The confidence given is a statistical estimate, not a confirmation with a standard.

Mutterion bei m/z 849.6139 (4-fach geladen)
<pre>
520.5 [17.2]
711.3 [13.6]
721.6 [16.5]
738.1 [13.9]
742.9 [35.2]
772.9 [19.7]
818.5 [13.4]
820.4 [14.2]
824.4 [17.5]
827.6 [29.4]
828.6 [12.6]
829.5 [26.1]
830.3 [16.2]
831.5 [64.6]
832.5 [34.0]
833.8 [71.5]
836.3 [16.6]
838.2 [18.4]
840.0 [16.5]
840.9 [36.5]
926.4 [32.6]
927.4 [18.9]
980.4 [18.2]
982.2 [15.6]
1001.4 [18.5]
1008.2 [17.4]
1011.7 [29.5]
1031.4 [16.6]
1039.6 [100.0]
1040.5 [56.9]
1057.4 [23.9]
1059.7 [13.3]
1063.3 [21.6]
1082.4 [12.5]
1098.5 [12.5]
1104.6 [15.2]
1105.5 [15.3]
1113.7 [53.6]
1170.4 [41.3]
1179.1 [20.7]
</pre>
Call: HAEDDDGGELMFGGM(ox)DSNHFTGTHTYVPVSR
ID confidence: 0.85
Other candidates: HAEDDDGGELM(ox)FGGMDSNHFTGTHTYVPVSR (confidence 0.05)
The fragments leave the site open.
Mass error: +0.3 ppm; Backbone bonds with an ion: 7 of 30; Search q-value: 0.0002; From protein: Aspartic proteinase (KP509_38G036700, A0A8T2Q3Y9); Observed mass: 3394.426 Da; Order taken from the database: H1-A2, E3-E9, F12-G13, G14-G22, T23-V27, P28-R31
Assignments under the best match: 520.5 (b10^2) | 742.9 (y20^3) | 824.4 (y22^3) | 926.4 (b9) | 927.4 (b9 iso1) | 980.4 (b27^3) | 1011.7 (y18^2) | 1039.6 (b10) | 1040.5 (b10 iso1) | 1059.7 (y9) | 1063.3 (y29^3) | 1113.7 (y20^2) | 1170.4 (b11) | 1179.1 (y21^2)

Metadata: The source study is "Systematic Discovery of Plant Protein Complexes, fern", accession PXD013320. Biological source: Ceratopteris richardii. Recorded for this sample: run type: fraction series; material: frond extract; extract: native extract, size exclusion chromatography. Peptides were generated by digestion with trypsin. Instrument: Orbitrap Fusion. MS2 resolution: low (0.5 m/z tolerance).